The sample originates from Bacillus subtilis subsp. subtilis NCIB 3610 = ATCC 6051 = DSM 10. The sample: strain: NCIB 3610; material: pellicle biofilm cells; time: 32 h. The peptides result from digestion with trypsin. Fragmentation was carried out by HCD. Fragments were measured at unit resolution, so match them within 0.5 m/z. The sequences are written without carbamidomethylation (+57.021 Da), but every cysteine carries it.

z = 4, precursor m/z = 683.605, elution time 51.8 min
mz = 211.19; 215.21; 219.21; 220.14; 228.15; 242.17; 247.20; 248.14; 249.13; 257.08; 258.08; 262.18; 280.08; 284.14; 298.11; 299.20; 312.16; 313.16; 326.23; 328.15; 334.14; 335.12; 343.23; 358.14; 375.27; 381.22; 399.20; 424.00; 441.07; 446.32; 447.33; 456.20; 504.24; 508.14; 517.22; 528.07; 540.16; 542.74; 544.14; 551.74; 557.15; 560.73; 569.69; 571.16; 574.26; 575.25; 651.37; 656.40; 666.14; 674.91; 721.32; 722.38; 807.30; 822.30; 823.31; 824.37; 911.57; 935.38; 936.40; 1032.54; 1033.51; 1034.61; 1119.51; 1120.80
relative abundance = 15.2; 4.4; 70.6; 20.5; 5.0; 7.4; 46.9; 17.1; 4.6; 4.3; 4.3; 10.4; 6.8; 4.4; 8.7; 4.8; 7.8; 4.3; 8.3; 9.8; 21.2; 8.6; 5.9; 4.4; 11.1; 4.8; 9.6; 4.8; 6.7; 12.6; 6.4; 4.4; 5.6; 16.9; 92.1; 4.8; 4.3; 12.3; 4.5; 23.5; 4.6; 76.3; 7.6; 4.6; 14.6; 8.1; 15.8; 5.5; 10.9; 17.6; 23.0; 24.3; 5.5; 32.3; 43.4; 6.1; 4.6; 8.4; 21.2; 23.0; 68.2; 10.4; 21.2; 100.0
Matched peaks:
  375.27 y3
  504.24 y4
  651.37 y5
  326.23 y5 2+
  807.30 y7
  936.40 y8
  574.26 y16 3+
  257.08 b3
  328.15 b4
  441.07 b5
  540.16 b6
  656.40 b14 2+
  358.14 y3-NH3
  1033.51 y10-NH3
  1034.61 y10-NH3 13C
Candidates, best first:
* NAAAIVQESGADALKLEGGEGVFESIR | 90%
Elemental formula: C117H191N33O42; Theoretical neutral mass: 2730.3824 Da; Matched intensity: 18%; Bond coverage: 11 of 26; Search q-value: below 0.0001; Species: Bacillus subtilis; Measured neutral mass: 2730.391 Da; Order not fixed by the main ion series: N1-A3, Q7-A11, D12-L14, K15-G19, G21-V22, S25-R27